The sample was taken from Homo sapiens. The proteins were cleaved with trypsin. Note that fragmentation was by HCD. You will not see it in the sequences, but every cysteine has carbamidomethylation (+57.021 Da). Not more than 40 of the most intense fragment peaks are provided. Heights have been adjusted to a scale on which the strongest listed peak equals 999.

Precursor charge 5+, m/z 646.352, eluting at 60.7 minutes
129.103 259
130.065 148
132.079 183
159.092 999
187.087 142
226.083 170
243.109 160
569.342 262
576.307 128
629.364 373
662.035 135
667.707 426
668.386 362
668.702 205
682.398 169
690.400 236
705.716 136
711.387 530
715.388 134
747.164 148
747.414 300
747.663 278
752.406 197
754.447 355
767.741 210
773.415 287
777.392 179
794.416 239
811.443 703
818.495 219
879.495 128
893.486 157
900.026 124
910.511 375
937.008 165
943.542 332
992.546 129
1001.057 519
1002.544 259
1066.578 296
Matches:
#1 NQVRLAEVWMDSYKKIFYRRNLQAAK (prob. 90%)
Chemical formula: C146H231N43O38S
Matched intensity: 66%
Source protein: Polypeptide N-acetylgalactosaminyltransferase 6 (GALNT6, Q8NCL4)
Stretches of unproven order: N1-Q2, V3-A6, I16-K26
Interpreted peaks:
690.400  y11++
754.447  y12++
818.495  y13++
900.026  y14++
943.542  y15++
629.364  y15+++
1001.057  y16++
667.707  y16+++
1066.578  y17++
711.387  y17+++
773.415  y18+++
243.109  b2
682.398  b6
811.443  b7
910.511  b8
129.103  y1-H2O
992.546  y16-NH3++
226.083  b2-NH3
794.416  b7-NH3
893.486  b8-NH3
159.092  immonium W